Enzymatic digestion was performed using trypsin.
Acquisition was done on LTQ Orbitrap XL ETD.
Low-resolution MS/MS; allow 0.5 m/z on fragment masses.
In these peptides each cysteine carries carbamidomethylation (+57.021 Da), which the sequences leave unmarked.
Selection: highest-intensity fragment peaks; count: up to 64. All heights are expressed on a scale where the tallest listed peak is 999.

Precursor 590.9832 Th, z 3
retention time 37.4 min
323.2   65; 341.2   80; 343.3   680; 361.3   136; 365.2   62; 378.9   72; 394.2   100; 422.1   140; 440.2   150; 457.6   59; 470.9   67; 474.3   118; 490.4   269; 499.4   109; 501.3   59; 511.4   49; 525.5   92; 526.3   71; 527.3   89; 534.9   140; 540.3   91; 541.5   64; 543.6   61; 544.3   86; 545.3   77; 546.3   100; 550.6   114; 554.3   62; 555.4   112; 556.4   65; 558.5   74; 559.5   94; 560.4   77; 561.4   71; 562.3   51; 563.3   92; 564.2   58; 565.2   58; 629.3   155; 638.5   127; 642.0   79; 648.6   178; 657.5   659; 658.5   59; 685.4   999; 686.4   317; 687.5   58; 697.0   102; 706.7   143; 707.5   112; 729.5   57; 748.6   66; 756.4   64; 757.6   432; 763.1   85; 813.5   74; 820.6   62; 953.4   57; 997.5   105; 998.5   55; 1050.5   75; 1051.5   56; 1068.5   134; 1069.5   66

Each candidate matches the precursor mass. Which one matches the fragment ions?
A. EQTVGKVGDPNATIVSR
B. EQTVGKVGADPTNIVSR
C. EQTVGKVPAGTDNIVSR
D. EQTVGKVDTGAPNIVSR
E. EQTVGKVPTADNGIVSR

D, namely EQTVGKVDTGAPNIVSR.

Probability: 0.99
Peaks accounted for: y6 685.4; y6++ or y3-H2O 343.3; y13++ 657.5; y15++ 757.6; y6 isotope 686.4; y12++ 629.3; b4-H2O 440.2; b11-H2O++ 534.9; y3 361.3; b11-H2O 1068.5; y4 474.3; b10-H2O++ or y15-H2O+++ 499.4; b10-H2O 997.5; b14-H2O++ 697.0; b11++ 544.3; b3-H2O 341.2; y8 813.5; y7++ 378.9; b11-H2O isotope 1069.5; y7 756.4